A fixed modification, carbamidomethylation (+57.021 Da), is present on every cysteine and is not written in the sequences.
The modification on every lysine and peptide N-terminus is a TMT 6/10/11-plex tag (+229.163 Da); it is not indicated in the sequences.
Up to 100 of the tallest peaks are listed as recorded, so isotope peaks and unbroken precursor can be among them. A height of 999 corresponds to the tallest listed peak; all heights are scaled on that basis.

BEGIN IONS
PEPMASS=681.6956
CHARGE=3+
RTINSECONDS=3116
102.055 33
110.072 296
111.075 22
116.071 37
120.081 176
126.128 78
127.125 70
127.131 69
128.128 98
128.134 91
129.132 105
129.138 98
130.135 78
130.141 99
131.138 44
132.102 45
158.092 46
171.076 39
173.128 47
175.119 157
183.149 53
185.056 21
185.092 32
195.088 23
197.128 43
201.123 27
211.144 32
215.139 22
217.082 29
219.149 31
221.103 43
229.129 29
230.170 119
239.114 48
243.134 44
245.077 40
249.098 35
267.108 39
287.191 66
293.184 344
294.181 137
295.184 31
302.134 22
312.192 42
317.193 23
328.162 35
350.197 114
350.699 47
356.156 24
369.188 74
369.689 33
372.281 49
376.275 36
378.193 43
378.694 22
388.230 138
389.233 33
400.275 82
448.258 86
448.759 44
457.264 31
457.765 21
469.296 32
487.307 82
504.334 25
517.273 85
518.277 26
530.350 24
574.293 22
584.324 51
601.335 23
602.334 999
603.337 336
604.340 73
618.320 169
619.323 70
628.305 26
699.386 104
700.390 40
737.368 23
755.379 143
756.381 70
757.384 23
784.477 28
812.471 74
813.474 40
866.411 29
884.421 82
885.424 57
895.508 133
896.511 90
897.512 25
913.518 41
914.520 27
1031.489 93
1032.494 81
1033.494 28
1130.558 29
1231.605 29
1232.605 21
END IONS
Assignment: GISDPLTVFEHTEAAAR
Confidence: 99%
PTMs: only the fixed ones | Formula: C87[13C]4H144N23[15N]O29 | Precursor mass error: +0.7 ppm | Cleavages seen: 15 of 16 | Protein's organism: Mus musculus | Observed mass: 2042.065 Da | Stretches of unproven order: none
Ions assigned: 102.055 -> imm. E, 110.072 -> imm. H, 111.075 -> imm. H iso1, 120.081 -> imm. F, 126.128 -> tag reporter, 127.125 -> tag reporter, 127.131 -> tag reporter, 128.128 -> tag reporter, 128.134 -> tag reporter, 129.132 -> tag reporter, 129.138 -> tag reporter, 130.135 -> tag reporter, 130.141 -> tag reporter, 131.138 -> tag reporter, 158.092 -> y(1)-NH3, 173.128 -> internal IS-CO, 175.119 -> y(1), 183.149 -> internal PL-CO, 197.128 -> internal LT-H2O, 201.123 -> internal IS, 211.144 -> internal PL, 215.139 -> internal LT, 221.103 -> internal HT-H2O, 229.129 -> y(2)-NH3, 230.170 -> cleaved tag, 239.114 -> internal HT, 249.098 -> internal EH-H2O, 267.108 -> internal EH, 287.191 -> b(1), 294.181 -> internal PLT-H2O, 295.184 -> internal PLT-H2O iso1, 302.134 -> internal TEA, 312.192 -> internal PLT, 317.193 -> y(3), 369.188 -> y(7)-H2O²⁺, 369.689 -> y(7)-H2O²⁺ iso1, 372.281 -> a(2), 378.193 -> y(7)²⁺, 378.694 -> y(7)²⁺ iso1, 388.230 -> y(4), 389.233 -> y(4) iso1, 400.275 -> b(2), 469.296 -> b(3)-H2O, 487.307 -> b(3), 517.273 -> y(5), 518.277 -> y(5) iso1, 584.324 -> b(4)-H2O, 602.334 -> b(4), 603.337 -> b(4) iso1, 604.340 -> b(4) iso2, 618.320 -> y(6), 619.323 -> y(6) iso1, 699.386 -> b(5), 700.390 -> b(5) iso1, 737.368 -> y(7)-H2O, 755.379 -> y(7), 756.381 -> y(7) iso1, 757.384 -> y(7) iso2, 784.477 -> a(6), 812.471 -> b(6), 813.474 -> b(6) iso1, 866.411 -> y(8)-H2O, 884.421 -> y(8), 885.424 -> y(8) iso1, 895.508 -> b(7)-H2O, 896.511 -> b(7)-H2O iso1, 897.512 -> b(7)-H2O iso2, 913.518 -> b(7), 914.520 -> b(7) iso1, 1031.489 -> y(9), 1032.494 -> y(9) iso1, 1033.494 -> y(9) iso2, 1130.558 -> y(10), 1231.605 -> y(11), 1232.605 -> y(11) iso1

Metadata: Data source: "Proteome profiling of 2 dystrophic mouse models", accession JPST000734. The sample comes from Mus musculus. Sample details: strain: C57BL/6 background; material: tibialis anterior muscle; health: mixed: healthy and Duchenne muscular dystrophy models; multiplexed genotypes: wild type, mdx, mdx52 (3 mice each); fraction: IEF fraction 52. The digestion used trypsin. Fragmentation: HCD; instrument: Q Exactive.